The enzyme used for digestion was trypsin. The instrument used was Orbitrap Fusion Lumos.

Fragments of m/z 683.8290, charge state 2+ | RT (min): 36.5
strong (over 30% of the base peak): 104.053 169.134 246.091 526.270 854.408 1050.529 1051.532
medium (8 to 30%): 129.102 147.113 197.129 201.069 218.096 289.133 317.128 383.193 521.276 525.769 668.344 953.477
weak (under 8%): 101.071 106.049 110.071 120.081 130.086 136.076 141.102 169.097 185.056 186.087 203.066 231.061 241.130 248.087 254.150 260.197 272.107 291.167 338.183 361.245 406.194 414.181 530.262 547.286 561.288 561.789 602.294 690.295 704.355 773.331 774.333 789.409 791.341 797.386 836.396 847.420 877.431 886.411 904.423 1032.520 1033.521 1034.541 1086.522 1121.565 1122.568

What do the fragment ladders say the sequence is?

The precursor m/z of 683.8290 at charge 2+ translates to a neutral mass of 1365.643 Da.

y series, read from the C-terminus, beginning at water plus a proton (19.018):
y1 147.113: +128.095 = K
y2 260.197: +113.084 = L/I
y3 361.245: +101.048 = T
y4 521.276: +160.031 = C(+57.02)
y5 668.344: +147.068 = F
y6 797.386: +129.042 = E
y7 854.408: +57.022 = G
y8 953.477: +99.069 = V
y9 1050.529: +97.052 = P
y10 1121.565: +71.036 = A
Delta mass, final y ion to intact peptide (MH+): 245.09 = tentatively M + N, order unknown

Reading the b ions from the N-terminus, with a proton (1.007) as the start:
b 246.091: +245.084 = tentatively M + N, order unknown
b 317.128: +71.037 = A
b 414.181: +97.053 = P

Sequence with mass gaps: [gap 245.084]APVGEFC(cam)TLK. Mass does not tell L from I, so L stands for either.

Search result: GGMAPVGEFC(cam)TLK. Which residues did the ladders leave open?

Gap 245.084 -> GGM (245.083)
Total: 1365.642 Da calculated, 1365.643 Da from the precursor.

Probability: 0.99
Fragment ions:
M immonium: 104.05
F immonium: 120.08
y1-H2O: 129.10
y1-NH3: 130.09
AP-CO internal: 141.10
y1: 147.11
AP internal: 169.10
PV-CO internal: 169.13
PV internal: 197.13
a3: 218.10
b3: 246.09
PVG internal: 254.15
y2: 260.20
a4: 289.13
b4: 317.13
y3: 361.25
PVGE internal: 383.19
b5: 414.18
y4: 521.28
y9++: 525.77
y9++ 13C: 526.27
PVGEF internal: 530.26
y10++: 561.29
y5: 668.34
PVGEFC(cam) internal: 690.30
y6: 797.39
y7-H2O: 836.40
y7: 854.41
y8: 953.48
y9-H2O: 1032.52
y9-H2O 13C: 1033.52
y9: 1050.53
y9 13C: 1051.53
y10: 1121.57